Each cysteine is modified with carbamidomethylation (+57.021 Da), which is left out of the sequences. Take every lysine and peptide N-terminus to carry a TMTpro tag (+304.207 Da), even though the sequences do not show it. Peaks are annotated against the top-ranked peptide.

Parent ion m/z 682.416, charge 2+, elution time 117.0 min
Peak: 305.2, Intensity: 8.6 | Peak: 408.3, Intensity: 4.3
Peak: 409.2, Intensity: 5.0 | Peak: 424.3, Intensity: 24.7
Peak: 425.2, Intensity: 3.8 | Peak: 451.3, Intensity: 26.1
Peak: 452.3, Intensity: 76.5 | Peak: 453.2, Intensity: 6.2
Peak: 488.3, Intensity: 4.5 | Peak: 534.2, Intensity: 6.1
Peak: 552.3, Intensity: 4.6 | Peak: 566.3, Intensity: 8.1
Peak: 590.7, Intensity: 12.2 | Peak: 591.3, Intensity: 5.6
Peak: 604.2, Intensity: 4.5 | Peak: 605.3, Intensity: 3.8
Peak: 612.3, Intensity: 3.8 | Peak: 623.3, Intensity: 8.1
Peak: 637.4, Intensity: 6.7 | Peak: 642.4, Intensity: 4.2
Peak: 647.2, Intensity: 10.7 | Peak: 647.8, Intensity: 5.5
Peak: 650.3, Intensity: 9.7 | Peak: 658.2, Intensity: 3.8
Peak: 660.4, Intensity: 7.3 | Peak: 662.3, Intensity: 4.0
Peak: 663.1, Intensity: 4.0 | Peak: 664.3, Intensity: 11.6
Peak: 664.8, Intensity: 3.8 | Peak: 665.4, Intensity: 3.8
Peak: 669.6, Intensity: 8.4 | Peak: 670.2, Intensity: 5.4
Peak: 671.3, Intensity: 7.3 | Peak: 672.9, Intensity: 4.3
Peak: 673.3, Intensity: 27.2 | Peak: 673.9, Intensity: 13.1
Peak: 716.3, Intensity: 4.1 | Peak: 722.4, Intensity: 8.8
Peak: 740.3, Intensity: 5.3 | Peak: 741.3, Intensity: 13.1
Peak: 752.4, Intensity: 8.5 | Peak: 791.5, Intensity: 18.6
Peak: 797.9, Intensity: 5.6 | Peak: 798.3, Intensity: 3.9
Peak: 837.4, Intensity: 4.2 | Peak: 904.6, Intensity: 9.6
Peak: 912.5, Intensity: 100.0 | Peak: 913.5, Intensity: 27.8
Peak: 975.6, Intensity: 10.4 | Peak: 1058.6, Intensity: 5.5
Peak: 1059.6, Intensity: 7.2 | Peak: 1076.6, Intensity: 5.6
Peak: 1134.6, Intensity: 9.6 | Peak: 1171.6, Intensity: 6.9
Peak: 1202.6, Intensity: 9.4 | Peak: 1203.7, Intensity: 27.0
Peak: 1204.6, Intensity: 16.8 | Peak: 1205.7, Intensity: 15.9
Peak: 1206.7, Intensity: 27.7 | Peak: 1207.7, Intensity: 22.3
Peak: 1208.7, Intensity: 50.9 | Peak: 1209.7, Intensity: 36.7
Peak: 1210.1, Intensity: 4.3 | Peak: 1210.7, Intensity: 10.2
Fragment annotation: 408.3 = y7(2+); 912.5 = y8 +P; 452.3 = b1 +F; 791.5 = b4 +PEI; 904.6 = b5 +L; 975.6 = b6 +A; 1076.6 = b7 +T; 660.4 = b3-H2O; 1058.6 = b7-H2O; 1171.6 = b8-H2O; 424.3 = a1; 650.3 = a3; 673.3 = p-H2O(2+); 453.2 = b1 isotope; 913.5 = y8 isotope
Proposed sequence: FPEILATLR [almost certain, 99%]
Modified residues: only the fixed ones; Formula: C58[13C]7H107N13[15N]2O16; Theoretical neutral mass: 1362.8196 Da; Matched intensity: 41%; Bond coverage: 6 of 8; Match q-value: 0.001; Protein match: Protein HIRA (HIRA, P54198); Species: Homo sapiens; Measured neutral mass: 1362.817 Da; Order not shown by the fragments: E3-I4, L8-R9

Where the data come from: The sample originates from Homo sapiens. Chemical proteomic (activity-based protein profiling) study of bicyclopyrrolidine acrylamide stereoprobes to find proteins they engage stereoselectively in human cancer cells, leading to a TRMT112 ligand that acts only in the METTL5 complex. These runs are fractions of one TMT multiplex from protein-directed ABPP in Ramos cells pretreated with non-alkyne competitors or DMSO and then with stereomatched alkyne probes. Protein digestion was performed with trypsin. Fragment ions were generated by CID. Low-resolution MS/MS; allow 0.5 m/z on fragment masses.